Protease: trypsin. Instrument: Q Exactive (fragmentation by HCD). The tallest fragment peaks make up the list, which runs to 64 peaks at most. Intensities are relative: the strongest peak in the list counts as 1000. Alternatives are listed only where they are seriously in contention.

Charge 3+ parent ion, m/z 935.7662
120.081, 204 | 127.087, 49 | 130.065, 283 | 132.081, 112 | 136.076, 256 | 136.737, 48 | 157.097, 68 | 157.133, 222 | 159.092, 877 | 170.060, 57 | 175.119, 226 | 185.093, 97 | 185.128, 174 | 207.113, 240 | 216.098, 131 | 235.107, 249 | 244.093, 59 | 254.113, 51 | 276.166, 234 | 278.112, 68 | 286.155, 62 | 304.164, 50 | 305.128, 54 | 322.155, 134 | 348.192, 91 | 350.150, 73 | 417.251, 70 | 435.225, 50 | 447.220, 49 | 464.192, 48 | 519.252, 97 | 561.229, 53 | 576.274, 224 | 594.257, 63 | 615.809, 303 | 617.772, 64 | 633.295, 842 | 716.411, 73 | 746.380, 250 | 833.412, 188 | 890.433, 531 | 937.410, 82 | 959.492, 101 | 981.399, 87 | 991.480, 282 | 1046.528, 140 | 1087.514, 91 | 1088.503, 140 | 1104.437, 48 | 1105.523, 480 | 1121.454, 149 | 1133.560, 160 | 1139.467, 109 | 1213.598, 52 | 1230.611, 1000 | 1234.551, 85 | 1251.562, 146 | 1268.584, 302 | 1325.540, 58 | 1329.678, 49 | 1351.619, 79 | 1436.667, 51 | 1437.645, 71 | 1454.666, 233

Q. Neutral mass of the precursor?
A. Computed: 2804.277 Da. Method: (m/z − 1.00728) × 3.

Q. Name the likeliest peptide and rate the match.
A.
1) AIFDM[Oxidation]GSNEGTLVWYNTGSLGGGGETR	0.99

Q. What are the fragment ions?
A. 175.119 -> y1, 276.166 -> y2, 519.252 -> y5, 576.274 -> y6, 633.295 -> y7, 746.380 -> y8, 833.412 -> y9, 890.433 -> y10, 991.480 -> y11, 1105.523 -> y12, 1268.584 -> y13, 1454.666 -> y14, 185.128 -> b2, 447.220 -> b4, 594.257 -> b5, 981.399 -> b9, 1139.467 -> b11, 1351.619 -> b13, 1087.514 -> y12-H2O, 1088.503 -> y12-NH3, 1251.562 -> y13-NH3, 1436.667 -> y14-H2O, 1437.645 -> y14-NH3, 1121.454 -> b11-H2O, 1234.551 -> b12-H2O, 157.133 -> a2, 216.098 -> internal NT, 244.093 -> internal NE, 278.112 -> internal YN, 286.155 -> internal VW, 322.155 -> internal WY-CO, 350.150 -> internal WY, 464.192 -> internal WYN, 120.081 -> Imm-F, 136.076 -> Imm-Y, 159.092 -> Imm-W

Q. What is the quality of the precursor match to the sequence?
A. Against the calculated m/z of 935.7643, the error is +2.0 ppm.

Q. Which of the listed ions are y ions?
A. y1, y2, y5, y6, y7, y8, y9, y10, y11, y12, y13 and y14.

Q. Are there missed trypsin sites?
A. Missed cleavages: none.

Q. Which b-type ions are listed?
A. b2, b4, b5, b9, b11 and b13.